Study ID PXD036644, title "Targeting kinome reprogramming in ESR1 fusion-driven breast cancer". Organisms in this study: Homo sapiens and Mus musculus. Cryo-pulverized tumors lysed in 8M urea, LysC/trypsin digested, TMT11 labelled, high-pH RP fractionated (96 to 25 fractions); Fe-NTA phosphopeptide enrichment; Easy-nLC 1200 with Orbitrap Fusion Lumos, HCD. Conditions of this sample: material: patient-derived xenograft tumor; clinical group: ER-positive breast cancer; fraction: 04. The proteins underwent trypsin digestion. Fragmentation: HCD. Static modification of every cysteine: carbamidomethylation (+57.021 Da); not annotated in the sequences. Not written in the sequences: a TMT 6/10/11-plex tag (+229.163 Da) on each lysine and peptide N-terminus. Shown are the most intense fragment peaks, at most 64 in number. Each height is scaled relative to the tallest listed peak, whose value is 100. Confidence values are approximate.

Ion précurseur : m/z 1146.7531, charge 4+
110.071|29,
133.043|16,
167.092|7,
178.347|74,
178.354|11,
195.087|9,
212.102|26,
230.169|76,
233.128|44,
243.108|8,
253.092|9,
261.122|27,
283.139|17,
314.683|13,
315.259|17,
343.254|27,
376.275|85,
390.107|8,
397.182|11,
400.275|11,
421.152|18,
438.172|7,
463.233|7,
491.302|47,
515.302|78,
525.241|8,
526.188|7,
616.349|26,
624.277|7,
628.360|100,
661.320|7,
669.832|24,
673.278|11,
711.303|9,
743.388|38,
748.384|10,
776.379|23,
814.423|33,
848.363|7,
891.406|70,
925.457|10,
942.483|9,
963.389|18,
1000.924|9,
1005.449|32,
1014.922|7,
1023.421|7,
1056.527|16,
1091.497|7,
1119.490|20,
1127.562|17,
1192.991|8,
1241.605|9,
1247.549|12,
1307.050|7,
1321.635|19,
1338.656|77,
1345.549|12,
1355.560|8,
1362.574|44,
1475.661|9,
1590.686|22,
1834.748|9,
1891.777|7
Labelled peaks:
m/z 110.07: imm H
m/z 133.04: imm C(cam)
m/z 167.09: GH-CO internal
m/z 195.09: GH internal
m/z 212.10: PN internal
m/z 230.17: whole tag
m/z 233.13: PY-CO internal
m/z 243.11: NQ internal
m/z 253.09: DH internal
m/z 261.12: PY internal
m/z 283.14: PNA internal
m/z 314.68: y3++
m/z 315.26: a1
m/z 343.25: b1
m/z 376.28: y1
m/z 390.11: CDN internal
m/z 397.18: PNAN internal
m/z 400.28: b2
m/z 421.15: CPY internal
m/z 438.17: DGHQ internal
m/z 463.23: y6-NH3++
m/z 491.30: y2
m/z 515.30: b3
m/z 525.24: PNANQ internal
m/z 616.35: b4
m/z 628.36: y3
m/z 661.32: y10-NH3++
m/z 669.83: y10++
m/z 743.39: y4
m/z 748.38: a5
m/z 776.38: b5
m/z 814.42: y5
m/z 891.41: b6
m/z 925.46: y6-NH3
m/z 942.48: y6
m/z 1005.45: b7
m/z 1014.92: b16++
m/z 1056.53: y7
m/z 1091.50: a8
m/z 1119.49: b8
m/z 1127.56: y8
m/z 1192.99: b19++
m/z 1241.61: y9
m/z 1247.55: b9
m/z 1307.05: b21++
m/z 1321.64: y10-NH3
m/z 1338.66: y10
m/z 1345.55: b10-NH3
m/z 1355.56: b22-NH3++
m/z 1362.57: b10
m/z 1475.66: b11
m/z 1590.69: b12
m/z 1834.75: b14
m/z 1891.78: b15
ID: IGDTCDNNQDIDEDGHQNNLDNCPYVPNANQADHDK
How sure: 0.99
Modified residues: only the fixed ones; Molecular formula: C180[13C]8H285N55[15N]2O73S2; Mass error: -3.5 ppm; Explained intensity: 89%; Bond coverage: 27 of 35; Neutral mass: 4582.983 Da; Order not shown by the fragments: E13-D14, Q17-N19, L20-D21, N22-V26